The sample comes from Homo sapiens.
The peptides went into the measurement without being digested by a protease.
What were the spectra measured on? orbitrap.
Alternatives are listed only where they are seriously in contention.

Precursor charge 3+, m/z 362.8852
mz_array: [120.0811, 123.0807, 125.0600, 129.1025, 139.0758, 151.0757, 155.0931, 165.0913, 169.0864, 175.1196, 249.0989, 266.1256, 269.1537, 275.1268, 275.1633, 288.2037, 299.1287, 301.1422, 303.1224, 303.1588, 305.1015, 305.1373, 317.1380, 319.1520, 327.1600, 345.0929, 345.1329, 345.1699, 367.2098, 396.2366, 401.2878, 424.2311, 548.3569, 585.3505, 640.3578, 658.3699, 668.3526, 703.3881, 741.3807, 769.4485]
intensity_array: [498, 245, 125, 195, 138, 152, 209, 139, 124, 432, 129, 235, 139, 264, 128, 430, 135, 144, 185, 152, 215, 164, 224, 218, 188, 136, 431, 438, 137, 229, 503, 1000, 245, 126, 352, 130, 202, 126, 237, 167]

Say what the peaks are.
175.12 y1
288.20 y2
401.29 y3
548.36 y4
367.21 b3-H2O
424.23 b4-H2O
668.35 b6-H2O
120.08 imm F

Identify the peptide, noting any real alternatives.
EVRGPFIIR (0.99)

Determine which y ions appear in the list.
y1, y2, y3 and y4.

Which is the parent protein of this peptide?
Protein VAC14 homolog (VAC14, Q08AM6), residues 546 to 554.